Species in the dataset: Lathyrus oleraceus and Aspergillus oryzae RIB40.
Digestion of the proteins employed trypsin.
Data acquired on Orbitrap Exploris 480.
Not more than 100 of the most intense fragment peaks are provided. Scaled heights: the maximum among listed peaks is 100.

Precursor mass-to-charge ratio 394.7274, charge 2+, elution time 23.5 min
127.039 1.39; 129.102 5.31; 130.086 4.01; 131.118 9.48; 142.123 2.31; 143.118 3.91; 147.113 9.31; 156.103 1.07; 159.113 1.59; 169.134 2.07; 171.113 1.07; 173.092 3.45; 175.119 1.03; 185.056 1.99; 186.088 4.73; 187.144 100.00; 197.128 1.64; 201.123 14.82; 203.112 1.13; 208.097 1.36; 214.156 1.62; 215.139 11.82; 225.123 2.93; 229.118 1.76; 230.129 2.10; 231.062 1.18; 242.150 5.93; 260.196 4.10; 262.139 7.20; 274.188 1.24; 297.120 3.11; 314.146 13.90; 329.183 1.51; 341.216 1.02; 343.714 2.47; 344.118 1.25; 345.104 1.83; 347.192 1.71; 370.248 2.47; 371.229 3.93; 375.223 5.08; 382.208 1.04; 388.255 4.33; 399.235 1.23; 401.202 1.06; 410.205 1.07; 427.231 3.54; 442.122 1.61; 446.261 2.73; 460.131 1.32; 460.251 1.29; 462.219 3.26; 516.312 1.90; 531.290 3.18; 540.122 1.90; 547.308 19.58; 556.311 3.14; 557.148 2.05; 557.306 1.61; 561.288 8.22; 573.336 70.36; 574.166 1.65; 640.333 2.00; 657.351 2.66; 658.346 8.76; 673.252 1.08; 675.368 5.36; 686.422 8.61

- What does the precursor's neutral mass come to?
  In daltons, 787.440, from (m/z − 1.00728) × 2.

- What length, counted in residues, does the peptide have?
  Length: 7 residues.

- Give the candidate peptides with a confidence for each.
  1. LQTALDK, confident, 99%

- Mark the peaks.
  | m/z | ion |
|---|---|
| 547.31 | y5 |
| 147.11 | y1 |
| 658.35 | y6-17 |
| 262.14 | y2 |
| 242.15 | b2 |
| 675.37 | y6 |
| 129.10 | y1-18 |
| 375.22 | y3 |
| 130.09 | y1-17 |
| 225.12 | b2-17 |
| 446.26 | y4 |
| 657.35 | y6-18 |
| 214.16 | a2 |
| 329.18 | y6-18^2+ |